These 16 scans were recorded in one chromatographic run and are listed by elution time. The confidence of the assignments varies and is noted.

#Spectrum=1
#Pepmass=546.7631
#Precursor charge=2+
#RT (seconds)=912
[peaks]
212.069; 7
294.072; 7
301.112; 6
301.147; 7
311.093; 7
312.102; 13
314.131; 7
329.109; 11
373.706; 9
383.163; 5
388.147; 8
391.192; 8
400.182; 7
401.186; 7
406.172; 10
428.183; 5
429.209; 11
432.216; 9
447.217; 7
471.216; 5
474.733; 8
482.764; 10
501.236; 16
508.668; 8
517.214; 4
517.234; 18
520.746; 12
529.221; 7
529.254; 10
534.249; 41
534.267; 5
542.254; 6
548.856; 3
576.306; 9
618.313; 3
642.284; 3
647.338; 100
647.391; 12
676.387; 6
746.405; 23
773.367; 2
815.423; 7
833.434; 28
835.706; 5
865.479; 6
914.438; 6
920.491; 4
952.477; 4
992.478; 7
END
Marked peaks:
- 647.338: y6
- 534.249: y5
- 833.434: y8
- 746.405: y7
- 517.234: y5-NH3
- 429.209: y4-H2O
- 329.109: b4-H2O
- 373.706: y7++
- 388.147: internal SEGN
- 447.217: y4
- 301.147: y3-NH3
- 815.423: y8-H2O
- 301.112: internal EGN
- 428.183: b5-H2O
First choice: DGSSVLSEGNK (0.99)
Error: +2.0 ppm
Explained intensity: 53%
Observed mass: 1091.512 Da

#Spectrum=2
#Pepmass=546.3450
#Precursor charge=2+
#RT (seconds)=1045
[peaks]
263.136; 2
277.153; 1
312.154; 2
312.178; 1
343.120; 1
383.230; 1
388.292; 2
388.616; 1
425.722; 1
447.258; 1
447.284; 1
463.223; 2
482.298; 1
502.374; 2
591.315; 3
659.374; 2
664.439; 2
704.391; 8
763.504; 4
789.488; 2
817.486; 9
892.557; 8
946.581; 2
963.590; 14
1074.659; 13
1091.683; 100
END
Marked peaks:
- 1091.683: p
- 817.486: b7
- 704.391: b6
- 591.315: b5
- 664.439: y5
- 789.488: a7
- 388.292: y3
First choice: SLINYLLKK (0.60)
Observed mass: 1090.675 Da

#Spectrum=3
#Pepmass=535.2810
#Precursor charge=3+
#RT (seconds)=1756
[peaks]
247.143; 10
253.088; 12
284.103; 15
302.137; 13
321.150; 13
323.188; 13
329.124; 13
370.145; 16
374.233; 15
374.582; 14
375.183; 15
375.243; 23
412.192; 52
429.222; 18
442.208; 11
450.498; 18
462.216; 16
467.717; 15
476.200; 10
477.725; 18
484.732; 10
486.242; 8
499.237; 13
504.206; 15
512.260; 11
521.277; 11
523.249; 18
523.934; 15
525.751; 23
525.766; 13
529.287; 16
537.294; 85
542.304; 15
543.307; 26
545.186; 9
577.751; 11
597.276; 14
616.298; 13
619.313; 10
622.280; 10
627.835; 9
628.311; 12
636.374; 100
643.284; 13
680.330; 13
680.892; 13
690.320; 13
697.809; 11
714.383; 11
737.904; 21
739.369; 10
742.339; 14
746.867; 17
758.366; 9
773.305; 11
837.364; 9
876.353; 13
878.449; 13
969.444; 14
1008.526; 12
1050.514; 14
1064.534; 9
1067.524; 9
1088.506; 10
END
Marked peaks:
- 636.374: y5
- 537.294: y4
- 412.192: b3-NH3
- 525.751: b10-NH3++
- 429.222: b3
- 523.249: y10-NH3++
- 542.304: b4
- 374.233: y3
- 1050.514: b10-NH3
- 484.732: b9++
- 1067.524: b10
First choice: KYHLGQDGS[Dehydrated]VYLNK (0.15) / KYHLGQD[Dehydrated]GSVYLNK (0.15)
The fragments leave the site open.
Observed mass: 1602.821 Da

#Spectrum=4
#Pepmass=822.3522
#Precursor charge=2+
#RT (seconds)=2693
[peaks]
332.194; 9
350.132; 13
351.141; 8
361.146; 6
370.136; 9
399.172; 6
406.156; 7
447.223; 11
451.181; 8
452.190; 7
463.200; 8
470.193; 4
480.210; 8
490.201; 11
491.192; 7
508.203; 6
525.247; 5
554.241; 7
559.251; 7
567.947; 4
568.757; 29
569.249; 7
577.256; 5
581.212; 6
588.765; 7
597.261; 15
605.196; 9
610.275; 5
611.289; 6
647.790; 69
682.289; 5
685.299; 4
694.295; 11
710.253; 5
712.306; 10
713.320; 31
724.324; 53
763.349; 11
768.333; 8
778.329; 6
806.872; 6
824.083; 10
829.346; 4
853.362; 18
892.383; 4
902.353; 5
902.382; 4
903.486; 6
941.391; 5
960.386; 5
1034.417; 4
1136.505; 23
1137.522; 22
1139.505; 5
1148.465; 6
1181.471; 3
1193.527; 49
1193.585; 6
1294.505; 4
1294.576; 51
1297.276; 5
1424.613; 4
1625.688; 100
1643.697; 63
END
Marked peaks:
- 647.790: y11++
- 1643.697: p
- 724.324: y6
- 1294.576: y11
- 1193.527: y10
- 568.757: y9++
- 1136.505: y9
- 853.362: y7
- 597.261: y10++
- 350.132: b3
- 490.201: b5-H2O
- 447.223: y4
- 712.306: y12++
- 332.194: y3
- 451.181: b4
- 480.210: a5
- 508.203: b5
- 610.275: y5
- 1294.505: b11-H2O
- 902.382: b8-H2O
- 1034.417: b9
First choice: GYETGPWENYDANK (0.99)
Error: -0.1 ppm
Explained intensity: 54%
Organism: Flavobacterium johnsoniae
Observed mass: 1642.690 Da

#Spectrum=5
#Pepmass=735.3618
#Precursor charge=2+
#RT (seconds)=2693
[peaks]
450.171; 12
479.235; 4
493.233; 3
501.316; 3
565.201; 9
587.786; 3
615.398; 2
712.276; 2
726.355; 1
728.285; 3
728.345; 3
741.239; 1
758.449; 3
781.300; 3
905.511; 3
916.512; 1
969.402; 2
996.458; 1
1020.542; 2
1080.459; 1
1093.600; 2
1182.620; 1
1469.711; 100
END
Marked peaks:
- 1469.711: p
- 450.171: b4
- 565.201: b5
- 501.316: y5
- 781.300: b7-H2O
- 905.511: y9
- 758.449: y8
- 1020.542: y10
- 712.276: b6
- 969.402: b9
- 1080.459: b11-NH3
- 726.355: p-H2O++
First choice: S[Dehydrated]DHQDFSGIGAVVR (0.20) / SD[Dehydrated]HQDFSGIGAVVR (0.15)
The fragments leave the site open.
Observed mass: 1468.709 Da

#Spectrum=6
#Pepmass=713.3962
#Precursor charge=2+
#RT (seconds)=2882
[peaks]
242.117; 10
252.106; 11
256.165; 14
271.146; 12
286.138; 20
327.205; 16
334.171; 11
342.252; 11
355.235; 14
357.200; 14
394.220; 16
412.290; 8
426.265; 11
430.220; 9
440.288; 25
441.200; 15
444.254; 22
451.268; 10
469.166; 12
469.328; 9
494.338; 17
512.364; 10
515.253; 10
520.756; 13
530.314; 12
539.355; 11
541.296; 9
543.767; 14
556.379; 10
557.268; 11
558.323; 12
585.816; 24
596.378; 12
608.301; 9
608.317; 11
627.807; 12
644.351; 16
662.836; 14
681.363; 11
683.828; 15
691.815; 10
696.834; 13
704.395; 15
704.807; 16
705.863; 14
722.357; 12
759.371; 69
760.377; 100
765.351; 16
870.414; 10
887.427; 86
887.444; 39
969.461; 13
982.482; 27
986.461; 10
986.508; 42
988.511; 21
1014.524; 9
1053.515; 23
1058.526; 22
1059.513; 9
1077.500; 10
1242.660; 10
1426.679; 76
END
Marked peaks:
- 887.427: y7
- 759.371: y6
- 986.508: y8
- 440.288: b5
- 585.816: y10++
- 644.351: y5
- 704.395: p-H2O++
- 256.165: b3
- 355.235: internal ALAV
- 520.756: y9-NH3++
- 969.461: y8-NH3
- 530.314: y4
- 539.355: b6
- 870.414: y7-NH3
- 412.290: a5
First choice: AIALAVQN[Deamidated]NQNLR (0.95)
Error: +3.0 ppm
Explained intensity: 31%
Organism: Flavobacterium johnsoniae
Observed mass: 1424.778 Da

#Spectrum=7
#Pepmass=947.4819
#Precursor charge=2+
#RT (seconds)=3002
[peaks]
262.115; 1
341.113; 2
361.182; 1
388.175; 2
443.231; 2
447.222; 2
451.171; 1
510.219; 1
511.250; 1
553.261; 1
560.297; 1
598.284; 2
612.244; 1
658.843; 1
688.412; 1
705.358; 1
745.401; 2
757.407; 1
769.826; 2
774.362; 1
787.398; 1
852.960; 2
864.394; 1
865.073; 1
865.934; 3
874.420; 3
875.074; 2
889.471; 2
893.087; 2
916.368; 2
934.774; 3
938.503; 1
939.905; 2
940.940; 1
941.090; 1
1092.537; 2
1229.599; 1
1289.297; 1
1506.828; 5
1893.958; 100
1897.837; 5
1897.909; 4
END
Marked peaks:
- 1893.958: p
- 1506.828: y14
- 874.420: b17++
- 865.934: b17-NH3++
- 447.222: y4
- 598.284: b6
- 745.401: y14-NH3++
- 757.407: y7-H2O
- 688.412: y6
First choice: SN[Deamidated]NAPISYATVSLKENGK (0.35) / SNN[Deamidated]APISYATVSLKENGK (0.25)
The fragments leave the site open.
Observed mass: 1892.949 Da

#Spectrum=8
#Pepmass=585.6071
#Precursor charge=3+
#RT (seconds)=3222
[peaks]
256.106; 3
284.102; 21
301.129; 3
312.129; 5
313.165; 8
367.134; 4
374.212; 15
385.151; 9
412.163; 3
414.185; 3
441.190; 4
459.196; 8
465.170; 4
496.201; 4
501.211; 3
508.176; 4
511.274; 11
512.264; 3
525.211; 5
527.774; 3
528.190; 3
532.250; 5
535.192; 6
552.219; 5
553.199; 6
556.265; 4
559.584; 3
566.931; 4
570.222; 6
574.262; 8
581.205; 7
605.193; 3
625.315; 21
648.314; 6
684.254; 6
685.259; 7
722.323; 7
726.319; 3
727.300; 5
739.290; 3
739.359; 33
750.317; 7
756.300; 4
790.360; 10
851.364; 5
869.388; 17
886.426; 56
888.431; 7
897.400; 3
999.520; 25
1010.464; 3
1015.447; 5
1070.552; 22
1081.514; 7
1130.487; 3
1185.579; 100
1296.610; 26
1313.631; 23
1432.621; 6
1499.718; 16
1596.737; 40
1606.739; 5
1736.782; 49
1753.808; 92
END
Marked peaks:
- 1185.579: y10
- 886.426: y7
- 1596.737: y13
- 739.359: y6
- 1296.610: y11
- 999.520: y8
- 1070.552: y9
- 625.315: y5
- 869.388: b8
- 374.212: y3
- 511.274: y4
- 790.360: y13-NH3++
- 313.165: y5++
- 459.196: b4
- 685.259: b6
- 722.323: y6-NH3
- 553.199: b5-NH3
- 570.222: b5
- 552.219: b5-H2O
- 851.364: b8-H2O
- 441.190: b4-H2O
- 756.300: b7
- 301.129: internal NW
- 412.163: internal NWQ[Ammonia-loss]
- 1130.487: b10
First choice: GTNWQ[Ammonia-loss]DAIFNNHAQR (0.45) / GTN[Ammonia-loss]WQDAIFNNHAQR (0.25)
The fragments leave the site open.
Observed mass: 1753.799 Da

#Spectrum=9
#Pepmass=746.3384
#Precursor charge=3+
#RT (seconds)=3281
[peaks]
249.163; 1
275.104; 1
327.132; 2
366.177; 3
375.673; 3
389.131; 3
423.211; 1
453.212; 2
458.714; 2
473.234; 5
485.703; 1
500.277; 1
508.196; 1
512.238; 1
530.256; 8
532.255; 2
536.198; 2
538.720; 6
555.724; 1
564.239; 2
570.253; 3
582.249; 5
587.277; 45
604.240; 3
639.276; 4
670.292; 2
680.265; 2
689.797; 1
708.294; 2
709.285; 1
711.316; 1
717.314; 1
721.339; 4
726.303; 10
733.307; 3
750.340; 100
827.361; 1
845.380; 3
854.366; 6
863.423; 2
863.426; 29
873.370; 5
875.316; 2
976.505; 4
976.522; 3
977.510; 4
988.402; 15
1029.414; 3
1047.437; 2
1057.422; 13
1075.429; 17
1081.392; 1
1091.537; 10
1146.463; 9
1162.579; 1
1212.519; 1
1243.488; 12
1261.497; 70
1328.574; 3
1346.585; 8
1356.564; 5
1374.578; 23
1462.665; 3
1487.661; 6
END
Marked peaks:
- 750.340: y7
- 1261.497: b12
- 587.277: y6
- 863.426: y8
- 1374.578: b13
- 1075.429: b10
- 988.402: b9
- 1057.422: b10-H2O
- 1243.488: b12-H2O
- 1091.537: y10
- 726.303: b7
- 1146.463: b11
- 1346.585: a13
- 530.256: y5
- 1487.661: b14
- 854.366: b16++
- 582.249: b5
- 873.370: b8
- 473.234: y4
- 1356.564: b13-H2O
- 639.276: b6
- 977.510: y9 iso1
- 976.505: y9
- 733.307: y7-NH3
- 366.177: b3
- 845.380: b16-H2O++
- 389.131: internal DSAD
- 570.253: y6-NH3
- 375.673: y7++
- 564.239: b5-H2O
- 1047.437: a10
- 708.294: b7-H2O
- 453.212: b4
- 1162.579: y11
- 512.238: y5-H2O
- 485.703: b9-H2O++
- 423.211: y8-H2O++
First choice: LDHSEGSFDSADLIYGGDT[Dehydrated]QK (0.60) / LDHSEGSFDSADLIYGGD[Dehydrated]TQK (0.30)
The fragments leave the site open.
Organism: Flavobacterium johnsoniae
Observed mass: 2235.993 Da

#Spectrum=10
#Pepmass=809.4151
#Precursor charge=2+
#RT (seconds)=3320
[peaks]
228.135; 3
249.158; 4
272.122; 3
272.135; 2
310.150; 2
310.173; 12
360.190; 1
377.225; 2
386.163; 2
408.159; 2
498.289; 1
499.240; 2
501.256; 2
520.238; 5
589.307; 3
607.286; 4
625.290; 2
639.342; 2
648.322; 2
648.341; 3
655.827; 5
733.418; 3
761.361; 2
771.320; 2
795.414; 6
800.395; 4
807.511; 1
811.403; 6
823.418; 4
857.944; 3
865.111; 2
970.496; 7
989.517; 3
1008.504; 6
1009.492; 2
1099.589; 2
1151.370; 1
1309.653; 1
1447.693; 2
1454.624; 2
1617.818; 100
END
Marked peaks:
- 1617.818: p
- 310.173: y2
- 970.496: y8
- 795.414: b7
- 520.238: b5
- 800.395: p-H2O++
- 823.418: y7
- 648.341: b6
- 1447.693: y12
- 639.342: y5
First choice: LGAYDKFPSTLDYK (0.70)
Observed mass: 1616.816 Da

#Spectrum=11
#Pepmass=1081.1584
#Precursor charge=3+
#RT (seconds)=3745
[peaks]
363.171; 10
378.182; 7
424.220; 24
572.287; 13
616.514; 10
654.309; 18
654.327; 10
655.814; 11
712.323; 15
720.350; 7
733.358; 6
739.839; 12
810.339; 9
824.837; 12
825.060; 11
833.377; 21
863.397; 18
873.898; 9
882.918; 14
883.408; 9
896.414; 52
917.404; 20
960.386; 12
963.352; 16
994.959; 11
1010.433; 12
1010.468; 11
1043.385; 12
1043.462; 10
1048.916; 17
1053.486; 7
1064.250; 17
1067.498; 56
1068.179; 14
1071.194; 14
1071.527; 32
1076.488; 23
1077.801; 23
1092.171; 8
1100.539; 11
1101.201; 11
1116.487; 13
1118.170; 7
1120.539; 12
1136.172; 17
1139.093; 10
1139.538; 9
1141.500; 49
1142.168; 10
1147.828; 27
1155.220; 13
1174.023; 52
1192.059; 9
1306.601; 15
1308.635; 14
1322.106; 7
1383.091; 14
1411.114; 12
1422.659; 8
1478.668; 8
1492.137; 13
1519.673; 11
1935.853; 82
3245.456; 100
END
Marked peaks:
- 1935.853: b16
- 1067.498: y10
- 424.220: y4
- 739.839: y15++
- 1010.468: y9
- 1519.673: b27++
- 1043.462: b18-H2O++
- 873.898: b14-NH3++
- 1478.668: y15
First choice: NYVNQNYKDYSQFVGDPAAGNPNNFYGGK (0.90)
Error: -0.1 ppm
Explained intensity: 19%
Organism: Flavobacterium johnsoniae
Observed mass: 3240.453 Da

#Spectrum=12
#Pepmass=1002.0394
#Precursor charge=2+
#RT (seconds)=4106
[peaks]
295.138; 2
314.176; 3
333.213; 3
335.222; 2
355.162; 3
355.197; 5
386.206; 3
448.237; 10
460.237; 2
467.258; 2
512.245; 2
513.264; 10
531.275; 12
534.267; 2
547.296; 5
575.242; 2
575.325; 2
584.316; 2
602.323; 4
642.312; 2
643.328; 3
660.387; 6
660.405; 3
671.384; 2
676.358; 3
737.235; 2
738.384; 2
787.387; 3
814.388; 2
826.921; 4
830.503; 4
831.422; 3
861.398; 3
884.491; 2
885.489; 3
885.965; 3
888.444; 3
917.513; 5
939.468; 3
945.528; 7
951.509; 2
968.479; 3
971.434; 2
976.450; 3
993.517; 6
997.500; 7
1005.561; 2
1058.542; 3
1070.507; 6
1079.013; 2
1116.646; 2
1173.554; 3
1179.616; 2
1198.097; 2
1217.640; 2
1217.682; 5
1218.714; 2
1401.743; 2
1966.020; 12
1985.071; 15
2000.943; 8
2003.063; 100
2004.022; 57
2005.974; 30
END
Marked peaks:
- 2003.063: p
- 531.275: b6
- 513.264: b6-H2O
- 448.237: y4
- 945.528: y9
- 660.387: y6
- 993.517: p-NH3++
- 602.323: b7
- 830.503: y8
- 787.387: b9
- 888.444: b10
- 1058.542: b12
- 1173.554: b13
- 333.213: y3
- 951.509: y20++
- 1401.743: y14
First choice: TAGTSLAGQTIGN[Deamidated]GIIVDVSK (0.99)
Error: +3.0 ppm
Explained intensity: 42%
Organism: Flavobacterium johnsoniae
Observed mass: 2002.064 Da

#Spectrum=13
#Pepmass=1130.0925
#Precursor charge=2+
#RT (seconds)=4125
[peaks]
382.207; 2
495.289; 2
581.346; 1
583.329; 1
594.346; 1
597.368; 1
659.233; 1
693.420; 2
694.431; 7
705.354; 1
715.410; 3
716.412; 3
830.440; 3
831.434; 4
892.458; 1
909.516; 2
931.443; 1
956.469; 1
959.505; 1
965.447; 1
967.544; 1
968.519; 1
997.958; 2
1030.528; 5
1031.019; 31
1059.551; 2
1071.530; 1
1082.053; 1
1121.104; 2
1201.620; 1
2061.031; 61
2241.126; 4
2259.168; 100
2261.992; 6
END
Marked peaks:
- 2259.168: p
- 2061.031: y20
- 1031.019: y20++
- 715.410: y7
- 830.440: y8
- 382.207: internal VPGQ
- 693.420: b7
- 909.516: b9
- 1059.551: y10
- 1071.530: y21-H2O++
First choice: VVPGQVLSEGYATQN[Deamidated]GELALGR (0.85)
Error: +7.2 ppm
Explained intensity: 80%
Organism: Flavobacterium johnsoniae
Observed mass: 2258.170 Da

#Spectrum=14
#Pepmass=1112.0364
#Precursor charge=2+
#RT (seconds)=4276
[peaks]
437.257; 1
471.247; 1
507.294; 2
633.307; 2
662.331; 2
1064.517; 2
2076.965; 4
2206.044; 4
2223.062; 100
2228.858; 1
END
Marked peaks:
- 2223.062: p
- 2076.965: b20
- 1064.517: y10
- 507.294: y5
- 633.307: b5
First choice: PC[Carbamidomethyl]VLYGGNQAVHFSADAAAFK (0.60)
Observed mass: 2222.058 Da

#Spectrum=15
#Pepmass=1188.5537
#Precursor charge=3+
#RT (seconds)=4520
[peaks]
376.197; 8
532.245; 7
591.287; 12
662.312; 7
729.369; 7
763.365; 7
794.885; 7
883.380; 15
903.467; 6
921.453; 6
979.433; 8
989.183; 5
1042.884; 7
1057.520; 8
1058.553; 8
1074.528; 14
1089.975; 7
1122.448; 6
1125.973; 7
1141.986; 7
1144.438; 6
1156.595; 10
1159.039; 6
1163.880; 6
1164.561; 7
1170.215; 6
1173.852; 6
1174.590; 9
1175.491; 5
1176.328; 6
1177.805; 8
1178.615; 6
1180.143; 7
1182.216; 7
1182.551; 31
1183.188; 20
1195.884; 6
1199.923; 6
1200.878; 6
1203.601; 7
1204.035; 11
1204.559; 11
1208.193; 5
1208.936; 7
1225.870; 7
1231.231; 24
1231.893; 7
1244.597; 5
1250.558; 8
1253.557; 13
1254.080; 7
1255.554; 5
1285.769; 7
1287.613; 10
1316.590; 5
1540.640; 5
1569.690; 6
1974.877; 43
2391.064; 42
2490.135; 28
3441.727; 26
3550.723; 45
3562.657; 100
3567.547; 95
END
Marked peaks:
- 1974.877: y20
- 2391.064: y24
- 1182.551: p-H2O+++
- 2490.135: y25
- 1074.528: b10
- 591.287: y6
- 979.433: y20-NH3++
- 376.197: y4
- 662.312: y7
- 763.365: y8
- 921.453: y10
First choice: AIGQSN[Deamidated]EM[Oxidation]LIVIDGMPINNGNNTNDGTTAQSSGGR (0.30) / AIGQ[Deamidated]SNEM[Oxidation]LIVIDGMPINNGNNTNDGTTAQSSGGR (0.20) / AIGQSNEM[Oxidation]LIVIDGMPINNGNNTNDGTTAQSSGGR selected as M+1 (0.10)
Observed mass: 3562.639 Da

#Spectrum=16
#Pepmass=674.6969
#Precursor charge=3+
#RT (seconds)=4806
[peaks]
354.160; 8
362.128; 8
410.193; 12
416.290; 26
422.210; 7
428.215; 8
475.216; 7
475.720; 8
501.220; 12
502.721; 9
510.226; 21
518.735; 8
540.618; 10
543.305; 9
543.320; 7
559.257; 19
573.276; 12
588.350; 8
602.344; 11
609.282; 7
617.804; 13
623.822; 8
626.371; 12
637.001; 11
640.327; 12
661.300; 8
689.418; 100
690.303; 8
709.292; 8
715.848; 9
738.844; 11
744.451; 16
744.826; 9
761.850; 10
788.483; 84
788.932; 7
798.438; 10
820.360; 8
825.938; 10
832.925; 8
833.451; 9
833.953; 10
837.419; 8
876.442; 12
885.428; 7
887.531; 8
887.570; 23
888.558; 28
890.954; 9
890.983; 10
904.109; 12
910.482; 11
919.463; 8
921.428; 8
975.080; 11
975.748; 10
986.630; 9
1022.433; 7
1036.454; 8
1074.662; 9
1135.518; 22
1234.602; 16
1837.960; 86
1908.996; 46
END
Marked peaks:
- 689.418: y7
- 1837.960: y18
- 788.483: y8
- 1908.996: y19
- 416.290: y4
- 887.570: y9
- 1135.518: b11
- 1234.602: b12
- 910.482: y18-H2O++
- 637.001: y19+++
- 890.983: y17++
- 833.953: y16++ iso1
- 986.630: y10
- 833.451: y16++
- 428.215: b5
- 1036.454: b10
- 919.463: y18++
- 788.932: y15-H2O++
First choice: LAGDAQELESVVVTTALGVK + a sodium ion in place of a proton (+21.982 Da) (site open) (0.90)
Organism: Flavobacterium johnsoniae
Observed mass: 2021.069 Da

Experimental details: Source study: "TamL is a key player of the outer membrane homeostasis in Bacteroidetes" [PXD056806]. Sample from Flavobacterium johnsoniae. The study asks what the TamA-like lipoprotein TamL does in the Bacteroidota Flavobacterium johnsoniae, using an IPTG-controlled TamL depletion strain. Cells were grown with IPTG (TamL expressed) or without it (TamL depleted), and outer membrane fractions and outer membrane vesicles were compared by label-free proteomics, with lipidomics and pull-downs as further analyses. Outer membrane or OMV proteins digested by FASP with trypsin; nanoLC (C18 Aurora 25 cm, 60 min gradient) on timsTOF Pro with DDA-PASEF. Conditions of this sample: medium: CYE medium. Proteins were subjected to digestion with trypsin. Spectra were acquired on timsTOF Pro.